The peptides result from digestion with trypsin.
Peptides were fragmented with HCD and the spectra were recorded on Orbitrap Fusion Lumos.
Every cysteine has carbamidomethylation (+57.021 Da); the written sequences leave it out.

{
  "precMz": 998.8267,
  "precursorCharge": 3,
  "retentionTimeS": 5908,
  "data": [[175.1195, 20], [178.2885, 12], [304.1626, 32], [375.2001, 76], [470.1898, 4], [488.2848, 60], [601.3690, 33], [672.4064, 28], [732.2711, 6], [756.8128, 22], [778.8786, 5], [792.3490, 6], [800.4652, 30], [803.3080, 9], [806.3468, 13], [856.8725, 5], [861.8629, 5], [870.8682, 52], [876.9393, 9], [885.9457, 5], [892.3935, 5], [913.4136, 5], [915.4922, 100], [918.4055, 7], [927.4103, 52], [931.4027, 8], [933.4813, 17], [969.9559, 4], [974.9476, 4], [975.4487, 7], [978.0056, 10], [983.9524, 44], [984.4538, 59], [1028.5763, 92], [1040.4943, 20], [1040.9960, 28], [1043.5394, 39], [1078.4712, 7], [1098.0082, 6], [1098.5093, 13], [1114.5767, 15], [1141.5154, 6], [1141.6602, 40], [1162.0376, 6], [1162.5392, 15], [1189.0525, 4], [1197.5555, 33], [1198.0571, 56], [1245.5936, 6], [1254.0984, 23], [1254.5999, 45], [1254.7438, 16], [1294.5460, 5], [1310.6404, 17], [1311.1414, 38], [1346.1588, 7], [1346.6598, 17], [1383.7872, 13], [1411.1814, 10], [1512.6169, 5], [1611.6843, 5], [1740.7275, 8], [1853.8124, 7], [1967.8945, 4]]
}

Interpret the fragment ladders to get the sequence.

The 3+ precursor ion, m/z 998.8267, has neutral mass 2993.458 Da.

Reading the y ions from the C-terminus, with water plus a proton (19.018) as the start:
y1 175.1195: +156.1017 = R
y2 304.1626: +129.0431 = E
y3 375.2001: +71.0375 = A
y4 488.2848: +113.0847 = L/I
y5 601.3690: +113.0842 = L/I
y6 672.4064: +71.0374 = A
y7 800.4652: +128.0588 = Q
y8 915.4922: +115.0270 = D
y9 1028.5763: +113.0841 = L/I
y10 1141.6602: +113.0839 = L/I
y11 1254.7438: +113.0836 = L/I
y12 1383.7872: +129.0434 = E
How far from the last y ion to MH+? 1610.68 = a gap of unknown composition

Reading the b ions from the N-terminus, with a proton (1.007) as the start:
b ion 732.2711: +731.2638 = a gap of unknown composition
b ion 803.3080: +71.0369 = A
b ion 931.4027: +128.0947 = K
b ion 1078.4712: +147.0685 = F
b ion 1294.5460: +216.0748 = a gap, perhaps D + T, or E + S
b ion 1512.6169: +218.0709 = a gap, perhaps A + M(+15.99), or M + S
b ion 1611.6843: +99.0674 = V
b ion 1740.7275: +129.0432 = E
b ion 1853.8124: +113.0849 = L/I

That gives <gap 731.2638>AKF<gap 216.0748><gap 218.0709>VELLLDQALLAER; these steps do not settle the rest. L stands for leucine or isoleucine, which have the same mass.

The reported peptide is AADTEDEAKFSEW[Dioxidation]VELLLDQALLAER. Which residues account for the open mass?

Gap 731.2638 -> AADTEDE (731.261)
Gap 216.0748 -> SE (216.075)
Gap 218.0709 -> W[Dioxidation] (218.069)
The whole peptide comes to 2993.451 Da, against 2993.458 measured.

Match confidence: 90%
Marked peaks: 175.1195 is y1 | 304.1626 is y2 | 375.2001 is y3 | 488.2848 is y4 | 601.3690 is y5 | 672.4064 is y6 | 800.4652 is y7 | 915.4922 is y8 | 1028.5763 is y9 | 1141.6602 is y10 | 1254.7438 is y11 | 1383.7872 is y12 | 732.2711 is b7 | 803.3080 is b8 | 931.4027 is b9 | 1078.4712 is b10 | 1294.5460 is b12 | 1512.6169 is b13 | 756.8128 is b13++ | 1611.6843 is b14 | 806.3468 is b14++ | 1740.7275 is b15 | 870.8682 is b15++ | 1853.8124 is b16 | 927.4103 is b16++ | 983.9524 is b17++ | 1040.4943 is b18++ | 1098.0082 is b19++ | 1162.0376 is b20++ | 1197.5555 is b21++ | 1254.0984 is b22++ | 1310.6404 is b23++ | 1346.1588 is b24++ | 470.1898 is b5-H2O | 861.8629 is b15-H2O++ | 918.4055 is b16-H2O++ | 974.9476 is b17-H2O++ | 1189.0525 is b21-NH3++ | 1245.5936 is b22-NH3++ | 975.4487 is b17-H2O++ iso1 | 984.4538 is b17++ iso1 | 1040.9960 is b18++ iso1 | 1098.5093 is b19++ iso1 | 1162.5392 is b20++ iso1 | 1198.0571 is b21++ iso1 | 1254.5999 is b22++ iso1 | 1311.1414 is b23++ iso1 | 1346.6598 is b24++ iso1